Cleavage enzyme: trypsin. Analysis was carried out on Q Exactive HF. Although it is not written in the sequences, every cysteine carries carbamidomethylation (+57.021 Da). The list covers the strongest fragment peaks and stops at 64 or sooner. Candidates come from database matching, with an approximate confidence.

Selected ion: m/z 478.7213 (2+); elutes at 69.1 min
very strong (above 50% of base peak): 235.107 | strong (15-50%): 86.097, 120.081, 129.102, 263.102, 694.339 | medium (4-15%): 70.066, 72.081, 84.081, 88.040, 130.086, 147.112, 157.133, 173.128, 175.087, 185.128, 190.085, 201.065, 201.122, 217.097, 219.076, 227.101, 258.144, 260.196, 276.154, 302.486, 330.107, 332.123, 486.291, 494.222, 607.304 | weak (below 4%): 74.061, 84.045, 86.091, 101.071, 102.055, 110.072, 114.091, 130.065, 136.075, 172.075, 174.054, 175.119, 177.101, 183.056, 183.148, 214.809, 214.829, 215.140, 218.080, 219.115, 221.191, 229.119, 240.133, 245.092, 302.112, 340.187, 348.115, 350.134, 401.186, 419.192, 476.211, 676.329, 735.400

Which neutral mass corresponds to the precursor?
955.428 Da, from (m/z − 1.00728) × 2.

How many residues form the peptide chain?
Residue count: 7.

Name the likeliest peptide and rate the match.
DFSLW[Dioxidation]EK, probability 90%

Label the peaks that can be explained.
84.045 E-H2O immonium | 84.081 K-NH3 immonium | 86.097 L/I immonium | 88.040 a1 | 102.055 E immonium | 120.081 F immonium | 129.102 y1-H2O | 130.086 y1-NH3 | 147.112 y1 | 173.128 int. SL-CO | 201.122 int. SL | 235.107 a2 | 245.092 b2-H2O | 258.144 y2-H2O | 263.102 b2 | 276.154 y2 | 330.107 int. W[Dioxidation]E-H2O | 332.123 b3-H2O | 348.115 int. W[Dioxidation]E | 350.134 b3 | 419.192 int. SLW[Dioxidation] | 476.211 y3-H2O | 494.222 y3 | 607.304 y4 | 676.329 y5-H2O | 694.339 y5

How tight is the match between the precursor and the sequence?
The calculated m/z comes out at 478.7216, for an error of -0.7 ppm.

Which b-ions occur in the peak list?
b2 and b3.